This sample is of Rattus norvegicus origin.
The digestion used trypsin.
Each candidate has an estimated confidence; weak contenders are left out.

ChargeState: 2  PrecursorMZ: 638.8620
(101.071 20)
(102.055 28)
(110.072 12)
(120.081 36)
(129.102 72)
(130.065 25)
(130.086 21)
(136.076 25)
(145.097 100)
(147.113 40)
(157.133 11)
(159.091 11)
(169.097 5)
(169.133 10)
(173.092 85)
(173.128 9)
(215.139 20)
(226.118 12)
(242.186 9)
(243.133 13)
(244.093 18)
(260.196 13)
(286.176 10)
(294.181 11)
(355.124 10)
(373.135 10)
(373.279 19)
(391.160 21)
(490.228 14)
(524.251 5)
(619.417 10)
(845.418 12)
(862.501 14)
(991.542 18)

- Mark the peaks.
  147.113 is y1, 260.196 is y2, 373.279 is y3, 619.417 is y5, 862.501 is y7, 991.542 is y8, 173.092 is b2, 286.176 is b3, 129.102 is y1-H2O, 130.086 is y1-NH3, 242.186 is y2-H2O, 145.097 is a2, 215.139 is int(LE-CO), 243.133 is int(LE), 244.093 is int(EN), 355.124 is int(ENE-H2O), 373.135 is int(ENE), 391.160 is int(NEF), 490.228 is int(NEFV), 102.055 is immonium E, 120.081 is immonium F

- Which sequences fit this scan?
  TALENEFVLLK 0.99